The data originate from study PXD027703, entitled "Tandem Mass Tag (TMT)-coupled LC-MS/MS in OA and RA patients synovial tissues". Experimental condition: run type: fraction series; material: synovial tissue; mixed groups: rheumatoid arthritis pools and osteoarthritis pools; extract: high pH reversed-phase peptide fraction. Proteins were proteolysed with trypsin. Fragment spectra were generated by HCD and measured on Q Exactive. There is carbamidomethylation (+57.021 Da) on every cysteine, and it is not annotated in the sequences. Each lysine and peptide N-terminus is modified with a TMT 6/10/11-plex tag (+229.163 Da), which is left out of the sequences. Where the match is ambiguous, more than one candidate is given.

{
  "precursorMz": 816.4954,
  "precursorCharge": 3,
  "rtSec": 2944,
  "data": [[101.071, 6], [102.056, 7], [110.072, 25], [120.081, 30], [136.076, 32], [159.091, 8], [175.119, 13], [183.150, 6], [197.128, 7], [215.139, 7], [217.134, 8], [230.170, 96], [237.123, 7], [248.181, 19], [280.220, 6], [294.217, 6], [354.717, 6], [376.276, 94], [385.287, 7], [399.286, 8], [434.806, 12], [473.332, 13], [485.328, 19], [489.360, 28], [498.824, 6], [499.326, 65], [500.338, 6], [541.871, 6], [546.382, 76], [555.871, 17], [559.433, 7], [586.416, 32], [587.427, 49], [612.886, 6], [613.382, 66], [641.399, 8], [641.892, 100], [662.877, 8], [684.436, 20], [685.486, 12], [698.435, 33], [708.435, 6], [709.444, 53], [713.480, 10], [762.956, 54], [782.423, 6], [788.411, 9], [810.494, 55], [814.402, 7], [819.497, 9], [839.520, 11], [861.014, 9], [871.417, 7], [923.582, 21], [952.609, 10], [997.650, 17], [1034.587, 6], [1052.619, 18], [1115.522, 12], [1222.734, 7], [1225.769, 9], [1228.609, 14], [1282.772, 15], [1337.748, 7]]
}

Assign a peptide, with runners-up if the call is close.
KPLAEIDGIELTYGIK (confidence 0.99)

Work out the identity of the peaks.
- y1, 376.28
- y2, 489.36
- y3, 546.38
- y4, 709.44
- y5, 810.49
- y6, 923.58
- y7, 1052.62
- y9, 1222.73
- y10, 1337.75
- b1, 587.43
- b1(2+), 294.22
- b3(2+), 399.29
- b4(2+), 434.81
- b5, 997.65
- b5(2+), 499.33
- b6(2+), 555.87
- b7, 1225.77
- b7(2+), 613.38
- b8, 1282.77
- b8(2+), 641.89
- b9(2+), 698.44
- b10(2+), 762.96
- b11(2+), 819.50
- b12-H2O(2+), 861.01
- a1, 559.43
- int. LT-H2O, 197.13
- int. LT, 215.14
- immonium E, 102.06
- immonium Y, 136.08
- cleaved tag, 230.17

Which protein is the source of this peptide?
Tenascin (TNC, P24821), residues 825 to 840.

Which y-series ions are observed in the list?
y1, y2, y3, y4, y5, y6, y7, y9 and y10.

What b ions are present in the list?
b1, b3, b4, b5, b6, b7, b8, b9, b10 and b11.